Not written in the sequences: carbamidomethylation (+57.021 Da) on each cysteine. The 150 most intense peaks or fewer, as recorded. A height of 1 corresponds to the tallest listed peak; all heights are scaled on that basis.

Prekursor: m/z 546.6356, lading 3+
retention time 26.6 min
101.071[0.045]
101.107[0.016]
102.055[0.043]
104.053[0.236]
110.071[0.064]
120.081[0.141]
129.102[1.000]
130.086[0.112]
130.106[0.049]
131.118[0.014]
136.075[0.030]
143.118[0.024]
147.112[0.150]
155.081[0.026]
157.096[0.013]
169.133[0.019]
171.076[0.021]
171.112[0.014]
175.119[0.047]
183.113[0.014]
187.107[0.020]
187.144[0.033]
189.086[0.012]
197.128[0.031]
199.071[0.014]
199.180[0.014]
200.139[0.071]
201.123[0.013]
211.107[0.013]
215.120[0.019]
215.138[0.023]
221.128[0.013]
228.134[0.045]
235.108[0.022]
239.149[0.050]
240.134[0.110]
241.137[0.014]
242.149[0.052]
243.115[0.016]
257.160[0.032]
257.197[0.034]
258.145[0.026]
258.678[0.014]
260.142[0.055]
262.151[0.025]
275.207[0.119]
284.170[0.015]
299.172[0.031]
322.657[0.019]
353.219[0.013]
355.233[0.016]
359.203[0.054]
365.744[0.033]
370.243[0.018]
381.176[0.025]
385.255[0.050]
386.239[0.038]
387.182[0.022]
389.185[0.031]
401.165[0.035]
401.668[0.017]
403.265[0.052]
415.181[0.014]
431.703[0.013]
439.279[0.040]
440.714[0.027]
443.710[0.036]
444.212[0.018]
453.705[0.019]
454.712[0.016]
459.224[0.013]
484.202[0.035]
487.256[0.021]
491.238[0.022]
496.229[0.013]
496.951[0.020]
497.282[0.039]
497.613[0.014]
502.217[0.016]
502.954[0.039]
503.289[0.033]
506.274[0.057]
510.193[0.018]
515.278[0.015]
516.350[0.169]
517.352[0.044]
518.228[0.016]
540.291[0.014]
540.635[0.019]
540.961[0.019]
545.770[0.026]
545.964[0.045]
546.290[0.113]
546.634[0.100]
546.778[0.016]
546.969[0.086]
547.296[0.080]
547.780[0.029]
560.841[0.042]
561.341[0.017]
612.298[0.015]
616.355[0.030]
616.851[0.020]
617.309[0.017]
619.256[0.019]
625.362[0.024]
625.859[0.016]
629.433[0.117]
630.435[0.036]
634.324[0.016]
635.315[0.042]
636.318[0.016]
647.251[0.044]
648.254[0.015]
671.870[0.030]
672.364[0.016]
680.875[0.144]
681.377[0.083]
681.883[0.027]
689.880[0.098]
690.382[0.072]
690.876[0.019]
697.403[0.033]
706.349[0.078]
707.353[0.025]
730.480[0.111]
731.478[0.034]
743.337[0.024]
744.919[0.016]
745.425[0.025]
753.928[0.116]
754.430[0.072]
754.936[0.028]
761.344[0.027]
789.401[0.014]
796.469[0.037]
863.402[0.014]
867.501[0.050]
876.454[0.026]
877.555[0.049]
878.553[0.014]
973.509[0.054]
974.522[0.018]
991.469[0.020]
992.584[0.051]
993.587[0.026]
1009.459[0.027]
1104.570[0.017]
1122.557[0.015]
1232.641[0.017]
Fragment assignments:
Imm-Q 101.071
Imm-K 101.107
Imm-E 102.055
Imm-M 104.053
Imm-F 120.081
y1-H2O+ 129.102
y1-NH3+ 130.086
y1-H2O+ M+1 130.106
y1+ 147.112
int(TI-CO) 187.144
int(TI-H2O) 197.128
int(TI) 215.138
int(KE-H2O) 240.134
int(KE-H2O) M+1 241.137
int(LQ) 242.149
b2-NH3+ 243.115
int(QK) 257.160
y2-H2O+ 257.197
int(KE) 258.145
y4++ 258.678
b2+ 260.142
y2+ 275.207
int(ILQ) 355.233
y6++ 365.744
int(LQK) 370.243
b6++ 381.176
y3-H2O+ 385.255
y3-NH3+ 386.239
b3+ 389.185
y3+ 403.265
y7++ 439.279
b8-H2O++ 496.229
int(EEKD) 502.217
y12+++ 502.954
y12+++ M+1 503.289
int(KEEK) 515.278
y4+ 516.350
y4+ M+1 517.352
b4+ 518.228
precursor-H2O+++ 540.635
precursor-NH3+++ 540.961
precursor+++ 546.634
precursor+++ M+1 546.969
y9++ 560.841
y9++ M+1 561.341
y10-H2O++ 616.355
y10++ 625.362
y10++ M+1 625.859
y5+ 629.433
y5+ M+1 630.435
y11-H2O++ 680.875
y11-H2O++ M+1 681.377
y11-H2O++ M+2 681.883
y11++ 689.880
y11++ M+1 690.382
y6+ 730.480
y6+ M+1 731.478
b6-H2O+ 743.337
y12-H2O++ 744.919
y12-NH3++ 745.425
y12++ 753.928
y12++ M+1 754.430
y12++ M+2 754.936
b6+ 761.344
y7+ 877.555
y7+ M+1 878.553
y8+ 992.584
y8+ M+1 993.587
b8+ 1009.459
b9+ 1122.557
Top candidate: MKEEKDFTILQKK
Confidence in the match: almost certain, 99%
Modifications: none
Molecular formula: C73H124N18O22S
Calculated mass: 1636.8858 Da
Intensity explained: 67%
Protein: Outer dense fiber protein 2 (ODF2, Q5BJF6)
Location: 186-198
Organism: Homo sapiens
Neutral mass: 1636.885 Da
Order taken from the database: none

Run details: The sample analysed here came from Homo sapiens. enzyme=trypsin. How were the ions fragmented? By HCD.